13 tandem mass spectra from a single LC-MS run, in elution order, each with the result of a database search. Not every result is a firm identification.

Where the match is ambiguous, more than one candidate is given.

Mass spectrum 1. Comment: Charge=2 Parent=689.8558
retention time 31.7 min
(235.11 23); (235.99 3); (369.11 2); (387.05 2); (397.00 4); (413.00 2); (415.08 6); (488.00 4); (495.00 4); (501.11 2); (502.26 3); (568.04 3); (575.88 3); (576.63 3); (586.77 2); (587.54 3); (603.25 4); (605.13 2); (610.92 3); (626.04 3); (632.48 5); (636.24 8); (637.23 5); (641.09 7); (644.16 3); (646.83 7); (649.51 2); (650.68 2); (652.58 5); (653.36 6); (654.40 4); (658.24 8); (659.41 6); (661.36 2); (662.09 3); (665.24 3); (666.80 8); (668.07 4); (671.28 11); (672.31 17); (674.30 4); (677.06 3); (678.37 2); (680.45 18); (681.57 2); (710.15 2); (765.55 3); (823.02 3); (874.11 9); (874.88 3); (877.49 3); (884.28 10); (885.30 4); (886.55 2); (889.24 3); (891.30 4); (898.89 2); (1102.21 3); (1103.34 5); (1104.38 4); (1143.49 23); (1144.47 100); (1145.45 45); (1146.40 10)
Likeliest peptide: PHPYPALTPEQ(deam)K
Conf.: 80%
Identified fragments: 235.11 is b2+, 387.05 is y3-H2O+, 495.00 is b4+, 502.26 is y4+, 603.25 is y5+, 877.49 is b8+, 884.28 is y8+, 885.30 is y8+ 13C, 1103.34 is b10+, 1104.38 is b10+ 13C, 1144.47 is y10+, 1145.45 is y10+ 13C

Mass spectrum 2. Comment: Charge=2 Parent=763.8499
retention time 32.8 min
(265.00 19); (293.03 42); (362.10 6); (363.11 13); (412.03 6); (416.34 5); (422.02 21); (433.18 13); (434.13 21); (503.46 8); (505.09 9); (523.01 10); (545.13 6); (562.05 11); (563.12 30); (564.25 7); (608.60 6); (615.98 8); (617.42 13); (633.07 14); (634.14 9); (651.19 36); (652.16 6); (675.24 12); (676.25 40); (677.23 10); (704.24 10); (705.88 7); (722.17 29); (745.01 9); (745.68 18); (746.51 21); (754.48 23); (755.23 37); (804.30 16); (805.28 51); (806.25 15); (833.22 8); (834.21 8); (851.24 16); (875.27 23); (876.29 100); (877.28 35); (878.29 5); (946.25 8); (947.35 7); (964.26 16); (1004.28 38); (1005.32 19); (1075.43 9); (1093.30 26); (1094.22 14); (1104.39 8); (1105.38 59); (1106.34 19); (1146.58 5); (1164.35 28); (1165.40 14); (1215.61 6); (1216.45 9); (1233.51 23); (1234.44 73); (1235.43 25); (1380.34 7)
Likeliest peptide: YEETQAELEASQ(deam)K
Conf.: 98%
Identified fragments: 265.00 is a2+, 293.03 is b2+, 363.11 is y3+, 422.02 is b3+, 434.13 is y4+, 505.09 is b4-H2O+, 523.01 is b4+, 545.13 is y5-H2O+, 563.12 is y5+, 564.25 is y5+ 13C, 608.60 is y11-H2O++, 633.07 is b5-H2O+, 651.19 is b5+, 652.16 is b5+ 13C, 676.25 is y6+, 677.23 is y6+ 13C, 704.24 is b6-H2O+, 722.17 is b6+, 805.28 is y7+, 806.25 is y7+ 13C, 833.22 is b7-H2O+, 834.21 is b7-NH3+, 851.24 is b7+, 876.29 is y8+, 877.28 is y8+ 13C, 946.25 is b8-H2O+, 964.26 is b8+, 1004.28 is y9+, 1005.32 is y9+ 13C, 1093.30 is b9+, 1094.22 is b9+ 13C, 1105.38 is y10+, 1106.34 is y10+ 13C, 1164.35 is b10+, 1165.40 is b10+ 13C, 1216.45 is y11-H2O+, 1234.44 is y11+, 1235.43 is y11+ 13C, 1380.34 is b12+

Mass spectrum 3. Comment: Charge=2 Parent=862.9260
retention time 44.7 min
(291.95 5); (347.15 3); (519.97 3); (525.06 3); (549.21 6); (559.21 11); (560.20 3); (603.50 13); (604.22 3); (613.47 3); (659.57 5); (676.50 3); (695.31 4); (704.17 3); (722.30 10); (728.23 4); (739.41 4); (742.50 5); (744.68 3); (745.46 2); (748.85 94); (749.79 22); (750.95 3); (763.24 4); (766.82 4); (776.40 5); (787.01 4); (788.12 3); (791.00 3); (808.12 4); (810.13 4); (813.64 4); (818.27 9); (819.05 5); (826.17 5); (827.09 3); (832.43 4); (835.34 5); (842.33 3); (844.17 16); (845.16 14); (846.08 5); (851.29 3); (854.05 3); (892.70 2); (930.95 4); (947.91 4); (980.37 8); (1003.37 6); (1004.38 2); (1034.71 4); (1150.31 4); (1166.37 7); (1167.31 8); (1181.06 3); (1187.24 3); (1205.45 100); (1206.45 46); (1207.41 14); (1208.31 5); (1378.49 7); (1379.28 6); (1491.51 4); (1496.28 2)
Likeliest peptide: LN(deam)YKPQEEYPDLSK
Conf.: 65%
Identified fragments: 347.15 is y3+, 559.21 is y5+, 560.20 is y5+ 13C, 603.50 is y10++, 722.30 is y6+, 728.23 is b6-NH3+, 748.85 is y12++, 851.29 is y7+, 980.37 is y8+, 1003.37 is b8+, 1004.38 is b8+ 13C, 1166.37 is b9+, 1205.45 is y10+, 1206.45 is y10+ 13C, 1378.49 is b11+, 1491.51 is b12+

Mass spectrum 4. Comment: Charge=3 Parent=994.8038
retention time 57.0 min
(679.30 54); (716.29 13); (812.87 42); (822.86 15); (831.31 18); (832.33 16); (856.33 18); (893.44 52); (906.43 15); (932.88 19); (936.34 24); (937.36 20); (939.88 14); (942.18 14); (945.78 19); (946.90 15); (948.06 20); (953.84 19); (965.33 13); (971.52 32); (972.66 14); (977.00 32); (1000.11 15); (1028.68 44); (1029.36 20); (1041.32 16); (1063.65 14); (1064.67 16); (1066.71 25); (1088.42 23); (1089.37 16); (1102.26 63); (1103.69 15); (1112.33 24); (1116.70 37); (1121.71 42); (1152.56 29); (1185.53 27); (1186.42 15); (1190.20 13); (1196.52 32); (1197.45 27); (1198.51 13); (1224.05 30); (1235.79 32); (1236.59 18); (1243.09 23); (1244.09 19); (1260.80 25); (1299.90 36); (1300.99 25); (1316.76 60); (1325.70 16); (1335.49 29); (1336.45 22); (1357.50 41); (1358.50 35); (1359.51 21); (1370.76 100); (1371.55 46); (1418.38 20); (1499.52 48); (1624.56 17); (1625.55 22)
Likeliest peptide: LQAALDNEAGGRPAMEPGN(deam)GSLDLGGDAAGR with an M+1 precursor
Conf.: 85%
Identified fragments: 679.30 is y15++, 716.29 is y8+, 812.87 is b16++, 831.31 is y9+, 893.44 is y19++, 965.33 is b10-H2O+, 971.52 is y20++, 1000.11 is y21++, 1028.68 is y22++, 1088.42 is y12+, 1089.37 is y12+ 13C, 1185.53 is y25++ or y13-H2O+, 1190.20 is b24++, 1196.52 is b12+, 1197.45 is b12+ 13C, 1243.09 is y26++, 1299.90 is y27++, 1335.49 is y28++, 1357.50 is y15+, 1358.50 is y15+ 13C, 1370.76 is y29++, 1624.56 is b16+

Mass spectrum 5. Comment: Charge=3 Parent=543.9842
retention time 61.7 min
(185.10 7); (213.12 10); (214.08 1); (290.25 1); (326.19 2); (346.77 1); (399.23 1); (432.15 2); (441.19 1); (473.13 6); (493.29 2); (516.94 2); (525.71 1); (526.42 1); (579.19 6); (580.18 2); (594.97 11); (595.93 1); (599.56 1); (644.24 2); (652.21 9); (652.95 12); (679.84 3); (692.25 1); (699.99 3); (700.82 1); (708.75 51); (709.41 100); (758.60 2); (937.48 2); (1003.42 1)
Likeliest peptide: LVIN(deam)GKPITIFQER with an M+1 precursor
Conf.: 90%
Identified fragments: 185.10 is a2+, 213.12 is b2+, 326.19 is b3+, 441.19 is b4+, 473.13 is y12+++, 516.94 is b10-H2O++, 579.19 is y4+, 580.18 is y4+ 13C, 594.97 is y10++, 652.21 is y11++, 699.99 is y12-H2O++, 708.75 is y12++, 758.60 is y13++, 937.48 is b9+

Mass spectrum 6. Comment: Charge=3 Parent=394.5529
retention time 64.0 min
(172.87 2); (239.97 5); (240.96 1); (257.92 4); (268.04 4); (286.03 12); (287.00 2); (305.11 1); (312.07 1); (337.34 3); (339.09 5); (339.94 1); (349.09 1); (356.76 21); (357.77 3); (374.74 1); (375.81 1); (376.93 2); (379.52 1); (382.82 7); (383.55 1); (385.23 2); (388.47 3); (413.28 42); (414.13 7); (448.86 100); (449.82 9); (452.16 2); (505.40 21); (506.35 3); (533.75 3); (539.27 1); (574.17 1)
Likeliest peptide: DGLALCALIHR
Conf.: 99%
Identified fragments: 172.87 is b2+, 257.92 is a3+, 268.04 is b3-H2O+, 286.03 is b3+, 339.09 is b4-H2O+, 356.76 is y6++, 413.28 is y7++, 448.86 is y8++, 452.16 is b5-H2O+, 505.40 is y9++, 533.75 is y10++

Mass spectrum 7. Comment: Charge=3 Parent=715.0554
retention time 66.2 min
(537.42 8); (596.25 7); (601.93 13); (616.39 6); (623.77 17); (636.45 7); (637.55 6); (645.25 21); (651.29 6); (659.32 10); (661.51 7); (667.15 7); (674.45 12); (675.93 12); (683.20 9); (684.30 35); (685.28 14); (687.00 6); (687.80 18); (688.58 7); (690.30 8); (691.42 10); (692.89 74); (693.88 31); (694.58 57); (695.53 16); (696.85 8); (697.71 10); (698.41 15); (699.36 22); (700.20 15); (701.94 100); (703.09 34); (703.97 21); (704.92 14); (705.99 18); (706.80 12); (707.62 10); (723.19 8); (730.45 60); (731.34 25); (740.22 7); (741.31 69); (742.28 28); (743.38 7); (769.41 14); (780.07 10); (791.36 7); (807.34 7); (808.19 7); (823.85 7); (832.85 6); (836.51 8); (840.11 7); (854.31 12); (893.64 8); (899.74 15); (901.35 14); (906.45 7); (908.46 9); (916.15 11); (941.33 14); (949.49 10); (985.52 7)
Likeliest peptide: GIHVEIPGAQAESLGPLQ(deam)VAR
Conf.: 85%
Identified fragments: 537.42 is b11++, 601.93 is b12++, 645.25 is b13++, 684.30 is y6+, 685.28 is y6+ 13C, 692.89 is b14-H2O++, 699.36 is y14++, 701.94 is b14++, 730.45 is b15++, 741.31 is y7+, 742.28 is y7+ 13C, 854.31 is y8+, 941.33 is y9+, 949.49 is b19++

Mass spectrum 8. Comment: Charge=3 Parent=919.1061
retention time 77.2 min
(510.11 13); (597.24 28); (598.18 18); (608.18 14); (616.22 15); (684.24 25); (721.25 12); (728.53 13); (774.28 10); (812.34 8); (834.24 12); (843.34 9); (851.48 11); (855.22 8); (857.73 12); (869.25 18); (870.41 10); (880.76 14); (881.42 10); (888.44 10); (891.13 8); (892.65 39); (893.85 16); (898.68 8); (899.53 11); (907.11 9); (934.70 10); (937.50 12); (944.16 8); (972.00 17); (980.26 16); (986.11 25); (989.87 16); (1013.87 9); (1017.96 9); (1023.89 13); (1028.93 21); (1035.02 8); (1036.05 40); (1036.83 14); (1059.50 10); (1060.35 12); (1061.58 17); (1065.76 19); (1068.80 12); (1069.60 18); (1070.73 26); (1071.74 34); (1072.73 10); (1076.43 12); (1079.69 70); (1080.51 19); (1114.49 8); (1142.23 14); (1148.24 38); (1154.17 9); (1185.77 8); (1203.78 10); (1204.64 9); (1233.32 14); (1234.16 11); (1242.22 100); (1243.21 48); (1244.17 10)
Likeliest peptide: not identified

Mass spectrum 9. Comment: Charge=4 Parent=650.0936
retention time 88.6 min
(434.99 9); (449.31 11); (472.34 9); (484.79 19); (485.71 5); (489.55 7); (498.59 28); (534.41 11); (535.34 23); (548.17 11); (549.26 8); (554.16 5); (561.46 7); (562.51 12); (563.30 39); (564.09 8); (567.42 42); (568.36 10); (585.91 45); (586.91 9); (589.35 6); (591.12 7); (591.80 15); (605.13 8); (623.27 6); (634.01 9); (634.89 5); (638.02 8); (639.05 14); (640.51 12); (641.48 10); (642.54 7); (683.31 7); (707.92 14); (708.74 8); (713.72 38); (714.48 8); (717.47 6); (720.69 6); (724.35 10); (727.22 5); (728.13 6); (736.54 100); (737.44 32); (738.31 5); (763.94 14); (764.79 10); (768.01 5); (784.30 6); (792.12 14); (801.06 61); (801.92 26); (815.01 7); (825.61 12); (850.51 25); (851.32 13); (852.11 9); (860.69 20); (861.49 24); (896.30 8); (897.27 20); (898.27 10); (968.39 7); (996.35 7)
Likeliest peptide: VIHDN(deam)FGIVEGLMTTVHAITATQK with an M+1 precursor
Conf.: 90%
Identified fragments: 449.31 is b8++, 484.79 is y9++, 535.34 is y10++, 548.17 is y5+, 563.30 is b10++ or b5-NH3+, 567.42 is y16+++, 585.91 is y11++, 591.80 is b11++, 707.92 is y13++, 713.72 is b13++, 736.54 is y14++, 784.30 is b7+, 801.06 is y15++, 815.01 is b15++, 850.51 is y16++, 897.27 is b8+, 898.27 is b8+ 13C

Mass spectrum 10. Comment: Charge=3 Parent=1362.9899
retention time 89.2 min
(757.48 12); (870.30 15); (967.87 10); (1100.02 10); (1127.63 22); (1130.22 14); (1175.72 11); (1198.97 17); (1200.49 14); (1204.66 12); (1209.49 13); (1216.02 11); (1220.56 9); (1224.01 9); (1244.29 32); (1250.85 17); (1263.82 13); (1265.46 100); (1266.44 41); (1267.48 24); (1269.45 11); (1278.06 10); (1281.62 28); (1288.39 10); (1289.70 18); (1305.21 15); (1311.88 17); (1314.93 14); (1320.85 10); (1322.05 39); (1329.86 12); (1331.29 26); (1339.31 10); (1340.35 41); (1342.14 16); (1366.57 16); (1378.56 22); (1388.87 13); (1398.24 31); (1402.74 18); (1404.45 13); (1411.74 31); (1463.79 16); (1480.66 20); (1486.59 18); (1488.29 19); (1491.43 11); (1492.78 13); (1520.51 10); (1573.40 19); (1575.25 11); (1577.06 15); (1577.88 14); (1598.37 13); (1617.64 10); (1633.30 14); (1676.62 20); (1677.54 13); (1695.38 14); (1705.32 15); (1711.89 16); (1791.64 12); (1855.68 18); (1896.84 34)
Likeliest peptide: AYSGSQIDILIDQGKDDEFLSN(deam)GQLLPDNFIAAC(cam)TEK
Conf.: 75%
Could also be: AYSGSQIDILIDQGKDDEFLSNGQ(deam)LLPDNFIAAC(cam)TEK, 10%
The site of the modification is ambiguous.
Identified fragments, assuming the first: 1127.63 is y30+++, 1265.46 is y11+, 1266.44 is y11+ 13C, 1289.70 is b24-H2O++, 1339.31 is y36+++, 1342.14 is y24++, 1378.56 is y12+, 1402.74 is b26-H2O++, 1404.45 is b13+, 1411.74 is b26++, 1463.79 is y26++, 1520.51 is y27++, 1577.06 is y28++, 1633.30 is y29++, 1676.62 is y15+, 1677.54 is y15+ 13C, 1791.64 is y16+, 1855.68 is b34++

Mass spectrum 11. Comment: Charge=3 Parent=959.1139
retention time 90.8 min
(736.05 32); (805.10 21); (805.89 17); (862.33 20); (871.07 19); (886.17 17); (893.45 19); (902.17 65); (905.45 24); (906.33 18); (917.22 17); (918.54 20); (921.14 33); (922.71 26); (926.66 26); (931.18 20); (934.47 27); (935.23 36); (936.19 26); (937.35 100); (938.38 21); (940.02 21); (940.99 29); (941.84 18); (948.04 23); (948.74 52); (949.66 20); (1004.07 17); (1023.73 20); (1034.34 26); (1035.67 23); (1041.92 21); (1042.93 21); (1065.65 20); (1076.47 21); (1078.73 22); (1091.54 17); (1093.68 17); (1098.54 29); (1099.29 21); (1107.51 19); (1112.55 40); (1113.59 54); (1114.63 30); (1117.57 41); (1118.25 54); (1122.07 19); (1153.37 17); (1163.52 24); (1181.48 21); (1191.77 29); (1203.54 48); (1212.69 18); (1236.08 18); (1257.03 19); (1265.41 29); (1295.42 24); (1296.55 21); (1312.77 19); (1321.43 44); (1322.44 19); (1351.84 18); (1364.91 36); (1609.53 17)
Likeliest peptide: IMKPQDFEYIWQNFVEQEEGESK with an M+1 precursor
Conf.: 75%
Could also be: IMKPQDFEYIWQN(deam)FVEQEEGESK, 5%
Identified fragments, assuming the first: 805.10 is y13++, 917.22 is y8-H2O+, 921.14 is b14++ or y22+++, 935.23 is y8+, 936.19 is y8+ 13C, 1034.34 is y9+, 1181.48 is y10+, 1265.41 is b10+, 1295.42 is y11+, 1296.55 is y11+ 13C, 1321.43 is b21++, 1364.91 is b22++, 1609.53 is y13+

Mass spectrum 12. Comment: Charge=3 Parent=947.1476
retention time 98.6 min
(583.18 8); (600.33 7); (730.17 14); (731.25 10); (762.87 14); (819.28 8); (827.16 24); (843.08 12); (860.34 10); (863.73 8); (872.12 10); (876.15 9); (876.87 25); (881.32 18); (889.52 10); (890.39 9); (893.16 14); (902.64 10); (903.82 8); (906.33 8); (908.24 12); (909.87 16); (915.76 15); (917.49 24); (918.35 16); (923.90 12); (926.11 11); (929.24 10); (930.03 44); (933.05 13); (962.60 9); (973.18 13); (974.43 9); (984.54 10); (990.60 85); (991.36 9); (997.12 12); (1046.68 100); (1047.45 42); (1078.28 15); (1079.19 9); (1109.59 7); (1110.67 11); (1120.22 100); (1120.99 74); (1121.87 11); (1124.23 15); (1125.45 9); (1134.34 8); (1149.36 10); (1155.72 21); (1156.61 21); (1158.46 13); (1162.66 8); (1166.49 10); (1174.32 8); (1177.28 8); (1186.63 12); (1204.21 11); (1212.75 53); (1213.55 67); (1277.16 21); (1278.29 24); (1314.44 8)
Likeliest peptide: GDLENAFLNLVQC(cam)IQNKPLYFADR with an M+1 precursor
Conf.: 80%
Could also be: GDLENAFLNLVQ(deam)C(cam)IQNKPLYFADR, 5%
Identified fragments, assuming the first: 583.18 is b6-NH3+, 600.33 is b6+, 762.87 is y12++, 827.16 is y13++, 860.34 is b8+, 881.32 is y7+, 906.33 is b16-H2O++, 915.76 is b16++, 933.05 is y15++, 1046.68 is y17++, 1120.22 is y18++, 1155.72 is y19++, 1166.49 is b20++, 1186.63 is b11+, 1212.75 is y20++, 1277.16 is y21++

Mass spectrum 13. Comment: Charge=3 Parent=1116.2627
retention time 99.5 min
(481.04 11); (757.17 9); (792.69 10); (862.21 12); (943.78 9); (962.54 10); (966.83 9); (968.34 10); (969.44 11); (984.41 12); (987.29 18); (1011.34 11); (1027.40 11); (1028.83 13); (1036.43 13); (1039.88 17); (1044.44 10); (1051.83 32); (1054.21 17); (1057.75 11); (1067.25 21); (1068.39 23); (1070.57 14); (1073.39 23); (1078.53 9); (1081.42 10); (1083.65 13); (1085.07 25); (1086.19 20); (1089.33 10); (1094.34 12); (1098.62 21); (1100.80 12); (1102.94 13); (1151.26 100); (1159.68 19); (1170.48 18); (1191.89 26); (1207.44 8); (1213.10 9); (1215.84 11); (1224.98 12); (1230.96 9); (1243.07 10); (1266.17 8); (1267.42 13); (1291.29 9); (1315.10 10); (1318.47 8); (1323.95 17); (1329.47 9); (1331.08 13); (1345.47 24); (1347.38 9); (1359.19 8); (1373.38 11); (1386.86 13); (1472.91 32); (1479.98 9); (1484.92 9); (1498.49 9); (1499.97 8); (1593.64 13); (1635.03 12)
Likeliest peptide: NILVATGSEVTPFPGITIDEDTIVSSTGALSLK with an M+1 precursor
Conf.: 35%
Identified fragments: 962.54 is y10+, 984.41 is b10+, 1159.68 is y12-NH3+, 1329.47 is b26++ or b13+

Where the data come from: Proteins were cut into peptides with trypsin. Fragmentation mode: CID. Fragment m/z values are accurate only to about 0.5.